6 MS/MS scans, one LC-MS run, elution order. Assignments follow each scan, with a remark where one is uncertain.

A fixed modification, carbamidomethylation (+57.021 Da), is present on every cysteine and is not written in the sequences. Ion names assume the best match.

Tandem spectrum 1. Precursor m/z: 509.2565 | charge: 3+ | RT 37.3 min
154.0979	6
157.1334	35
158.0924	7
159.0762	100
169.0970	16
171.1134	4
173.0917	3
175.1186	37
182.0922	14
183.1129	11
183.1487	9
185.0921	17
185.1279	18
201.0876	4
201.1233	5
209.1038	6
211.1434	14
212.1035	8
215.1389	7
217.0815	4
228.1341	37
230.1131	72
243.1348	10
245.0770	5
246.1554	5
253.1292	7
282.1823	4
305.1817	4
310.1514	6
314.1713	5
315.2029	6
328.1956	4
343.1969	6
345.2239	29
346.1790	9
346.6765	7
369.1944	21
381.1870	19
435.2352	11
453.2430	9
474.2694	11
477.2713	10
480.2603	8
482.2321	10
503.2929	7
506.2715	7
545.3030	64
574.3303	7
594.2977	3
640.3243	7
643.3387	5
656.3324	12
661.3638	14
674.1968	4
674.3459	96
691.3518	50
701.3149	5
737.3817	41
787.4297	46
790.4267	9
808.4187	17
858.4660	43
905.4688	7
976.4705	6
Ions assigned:
- 175.1186: y1
- 435.2352: y3
- 506.2715: y4
- 640.3243: y11-H2O++
- 158.0924: y1-NH3
- 976.4705: y8
- 201.1233: a2
- 643.3387: y5
Best match: VEAHLTMTHAPYR 0.35

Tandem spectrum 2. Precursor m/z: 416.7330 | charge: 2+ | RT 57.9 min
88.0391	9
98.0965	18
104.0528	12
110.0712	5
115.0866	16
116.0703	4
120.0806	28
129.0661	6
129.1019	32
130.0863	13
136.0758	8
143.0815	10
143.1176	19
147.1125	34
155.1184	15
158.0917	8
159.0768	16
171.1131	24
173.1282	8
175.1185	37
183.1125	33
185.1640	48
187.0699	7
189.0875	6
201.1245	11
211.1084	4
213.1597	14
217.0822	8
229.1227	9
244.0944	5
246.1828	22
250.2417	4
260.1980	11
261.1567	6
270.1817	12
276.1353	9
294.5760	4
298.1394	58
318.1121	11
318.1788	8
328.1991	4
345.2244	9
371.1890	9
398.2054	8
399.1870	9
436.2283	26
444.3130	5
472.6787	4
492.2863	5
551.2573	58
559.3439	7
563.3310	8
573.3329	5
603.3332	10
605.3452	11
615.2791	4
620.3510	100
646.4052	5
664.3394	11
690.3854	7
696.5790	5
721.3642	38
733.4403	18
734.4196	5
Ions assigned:
- 147.1125: y1
- 129.1019: y1-H2O
- 115.0866: a2
- 130.0863: y1-NH3
- 104.0528: Imm-M
- 260.1980: y2
- 143.0815: b2
- 88.0391: Imm-D
- 690.3854: y6
- 559.3439: y5
- 444.3130: y4
Best match: AAMDALLK 0.85

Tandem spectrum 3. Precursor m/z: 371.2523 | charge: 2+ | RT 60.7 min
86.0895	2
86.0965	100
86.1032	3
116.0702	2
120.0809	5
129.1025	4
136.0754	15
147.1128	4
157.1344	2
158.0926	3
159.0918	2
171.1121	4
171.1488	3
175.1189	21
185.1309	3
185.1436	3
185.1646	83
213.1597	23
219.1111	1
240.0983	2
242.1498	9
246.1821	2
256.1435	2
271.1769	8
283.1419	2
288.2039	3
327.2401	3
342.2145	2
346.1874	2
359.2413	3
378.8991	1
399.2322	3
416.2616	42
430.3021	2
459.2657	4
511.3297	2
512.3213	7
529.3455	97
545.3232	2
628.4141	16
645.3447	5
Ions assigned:
- 86.0965: Imm-L/I
- 529.3455: y5
- 185.1646: a2
- 416.2616: y4
- 213.1597: b2
- 175.1189: y1
- 628.4141: y6
- 242.1498: IGA internal
- 271.1769: y2-NH3
- 512.3213: y5-NH3
- 171.1121: IG internal
- 158.0926: y1-NH3
- 399.2322: y4-NH3
- 359.2413: y3
- 288.2039: y2
- 342.2145: y3-NH3
Best match: LVIGALR 0.98

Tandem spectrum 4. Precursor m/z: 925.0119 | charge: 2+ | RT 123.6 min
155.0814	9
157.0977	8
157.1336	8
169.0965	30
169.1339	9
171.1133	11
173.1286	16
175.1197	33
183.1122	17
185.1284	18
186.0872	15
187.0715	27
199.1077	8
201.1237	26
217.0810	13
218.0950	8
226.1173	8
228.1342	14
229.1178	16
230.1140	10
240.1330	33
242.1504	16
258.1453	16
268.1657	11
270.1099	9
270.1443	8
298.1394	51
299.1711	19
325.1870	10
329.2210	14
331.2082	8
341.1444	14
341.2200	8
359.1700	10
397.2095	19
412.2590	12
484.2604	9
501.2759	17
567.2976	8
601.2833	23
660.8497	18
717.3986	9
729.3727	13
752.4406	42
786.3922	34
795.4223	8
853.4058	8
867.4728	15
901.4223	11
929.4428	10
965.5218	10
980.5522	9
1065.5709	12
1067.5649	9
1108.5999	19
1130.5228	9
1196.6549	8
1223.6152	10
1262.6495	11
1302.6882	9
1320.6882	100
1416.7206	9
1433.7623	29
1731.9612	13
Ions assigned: nothing assigned
Best match: no confident match

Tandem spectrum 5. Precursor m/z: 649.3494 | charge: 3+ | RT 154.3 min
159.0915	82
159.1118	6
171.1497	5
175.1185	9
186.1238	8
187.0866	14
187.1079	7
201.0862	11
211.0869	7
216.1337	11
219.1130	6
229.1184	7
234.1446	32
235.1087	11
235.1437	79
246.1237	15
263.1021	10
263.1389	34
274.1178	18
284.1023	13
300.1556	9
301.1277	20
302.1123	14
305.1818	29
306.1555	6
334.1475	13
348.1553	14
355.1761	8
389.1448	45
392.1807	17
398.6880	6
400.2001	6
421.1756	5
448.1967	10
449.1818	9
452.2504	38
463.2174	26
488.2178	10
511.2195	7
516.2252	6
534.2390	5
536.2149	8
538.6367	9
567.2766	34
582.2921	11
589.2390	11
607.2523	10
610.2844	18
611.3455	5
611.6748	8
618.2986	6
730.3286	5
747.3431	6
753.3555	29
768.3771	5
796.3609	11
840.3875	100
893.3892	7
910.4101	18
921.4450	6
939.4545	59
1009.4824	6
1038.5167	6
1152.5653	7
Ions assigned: nothing assigned
Best match: no reliable match

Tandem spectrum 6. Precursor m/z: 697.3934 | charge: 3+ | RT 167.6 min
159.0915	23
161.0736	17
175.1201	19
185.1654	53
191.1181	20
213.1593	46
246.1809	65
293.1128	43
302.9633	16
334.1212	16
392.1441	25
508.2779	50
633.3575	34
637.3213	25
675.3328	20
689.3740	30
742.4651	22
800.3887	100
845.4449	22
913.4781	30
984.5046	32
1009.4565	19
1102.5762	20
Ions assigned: nothing assigned
Best match: unknown
A peptide near this m/z would explain some peaks: VLAFEDLGMEAIYEFDVK, 3+, precursor 697.01. Ions: b2 213.1593, y2 246.1809, y4 508.2779, y5 637.3213, b6 675.3328, b8 845.4449, y8 984.5046

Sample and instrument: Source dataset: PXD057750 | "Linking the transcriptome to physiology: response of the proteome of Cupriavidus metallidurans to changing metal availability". Taxon: Cupriavidus metallidurans CH34. Cupriavidus metallidurans CH34 and its plasmid-free derivative AE104 were challenged with a toxic metal mix or starved of metals with EDTA and compared with untreated controls. Label-free bottom-up proteomics measured the proteome changes after 3 hours (1.5 cell duplications), in soluble and membrane fractions. Protein cleavage by trypsin. Spectra from Orbitrap Exploris 480, fragmentation method HCD.